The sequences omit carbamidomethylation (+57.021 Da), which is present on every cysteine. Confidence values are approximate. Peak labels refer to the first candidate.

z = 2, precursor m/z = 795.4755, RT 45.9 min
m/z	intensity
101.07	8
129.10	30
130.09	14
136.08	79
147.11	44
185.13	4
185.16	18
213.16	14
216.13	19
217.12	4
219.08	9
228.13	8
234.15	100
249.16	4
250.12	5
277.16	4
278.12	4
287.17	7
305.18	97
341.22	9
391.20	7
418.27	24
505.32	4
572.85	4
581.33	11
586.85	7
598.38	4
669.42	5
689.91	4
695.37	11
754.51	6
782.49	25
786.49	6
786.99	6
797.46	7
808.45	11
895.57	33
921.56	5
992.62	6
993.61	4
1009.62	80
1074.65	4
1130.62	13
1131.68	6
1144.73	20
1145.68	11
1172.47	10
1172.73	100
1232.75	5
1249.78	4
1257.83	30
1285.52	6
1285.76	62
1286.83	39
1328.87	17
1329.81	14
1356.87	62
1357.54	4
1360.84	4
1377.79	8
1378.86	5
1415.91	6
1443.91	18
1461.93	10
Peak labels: y1+ +K at 147.11, y2+ +S at 234.15, y3+ +A at 305.18, y4+ +I at 418.27, y5+ +Y at 581.33, y6+ +N at 695.37, y7+ +L at 808.45, y12+ at 1377.79, b2+ +LV at 213.16, b3+ +Q at 341.22, b7+ at 782.49, b8+ +L at 895.57, b9+ +N at 1009.62, b10++ +Y at 586.85, b11+ +I at 1285.76, y1-H2O+ at 129.10, y1-NH3+ at 130.09, y2-H2O+ at 216.13, y2-NH3+ at 217.12, y3-H2O+ at 287.17, a2+ at 185.16, AI internal at 185.13, VQ internal at 228.13, YI-CO internal at 249.16, YI internal at 277.16, Q immonium at 101.07, Y immonium at 136.08
Candidate peptides:
1) LVQTRAILNYIASK (0.99)
Elemental formula: C72H124N20O20; Error: +4.0 ppm; Explained intensity: 61%; Neutral mass: 1588.936 Da; Residues whose order the peaks leave open: L1-V2, T4-I7

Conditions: This sample is of Homo sapiens origin. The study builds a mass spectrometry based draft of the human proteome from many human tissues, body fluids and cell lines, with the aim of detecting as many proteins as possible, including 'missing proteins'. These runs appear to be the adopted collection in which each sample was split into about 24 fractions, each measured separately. Digestion was done with trypsin. The fragments were produced by HCD.